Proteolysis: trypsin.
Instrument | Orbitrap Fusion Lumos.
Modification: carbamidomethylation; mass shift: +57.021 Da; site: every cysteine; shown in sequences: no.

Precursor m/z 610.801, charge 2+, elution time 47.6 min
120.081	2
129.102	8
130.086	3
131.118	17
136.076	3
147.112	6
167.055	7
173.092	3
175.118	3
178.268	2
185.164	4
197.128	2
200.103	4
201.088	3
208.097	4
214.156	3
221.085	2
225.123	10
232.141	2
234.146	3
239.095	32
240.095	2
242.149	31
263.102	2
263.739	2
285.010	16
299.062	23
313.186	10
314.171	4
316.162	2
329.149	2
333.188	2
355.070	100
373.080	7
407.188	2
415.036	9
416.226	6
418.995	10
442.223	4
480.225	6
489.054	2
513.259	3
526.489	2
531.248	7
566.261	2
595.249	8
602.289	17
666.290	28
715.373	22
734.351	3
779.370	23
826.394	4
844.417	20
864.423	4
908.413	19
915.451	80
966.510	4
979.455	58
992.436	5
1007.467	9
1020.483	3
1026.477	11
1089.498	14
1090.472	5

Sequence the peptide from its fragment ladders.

The precursor has m/z 610.801 and charge 2+, which gives a neutral mass of 1219.587 Da.

The y ions, taken from the C-terminus, build up from water plus a proton (19.018):
y1 175.118: +156.100 = R
y2 232.141: +57.023 = G
y3 333.188: +101.047 = T
y4 480.225: +147.037 = M(+15.99)
y5 595.249: +115.024 = D
y6 666.290: +71.041 = A
y7 779.370: +113.080 = L/I
y8 908.413: +129.043 = E
y9 979.455: +71.042 = A
Subtract the last y ion from the whole peptide (MH+): 241.14 = possibly L/I + Q

With a proton (1.007) as the starting point, the b ladder from the N-terminus reads:
b2 242.149: +241.142 = possibly L/I + Q
b3 313.186: +71.037 = A
b4 442.223: +129.037 = E

Sequence with mass gaps: {241.142}AELADM(+15.99)TGR. I and L are not distinguished.

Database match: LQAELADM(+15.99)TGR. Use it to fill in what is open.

241.142 Da is LQ, whose residues add up to 241.143.
Calculated mass 1219.587 Da; observed 1219.587 Da.

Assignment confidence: secure, 99%
Fragment matches: 175.12 y1+; 214.16 a2+; 225.12 b2-NH3+; 232.14 y2+; 242.15 b2+; 313.19 b3+; 314.17 int AEL; 316.16 y3-NH3+; 333.19 y3+; 416.23 y4-CH4SO+; 442.22 b4+; 480.23 y4+; 531.25 y5-CH4SO+; 595.25 y5+; 602.29 prec-NH3++; 666.29 y6+; 715.37 y7-CH4SO+; 779.37 y7+; 844.42 y8-CH4SO+; 908.41 y8+; 915.45 y9-CH4SO+; 979.46 y9+; 1089.50 y10-H2O+; 1090.47 y10-NH3+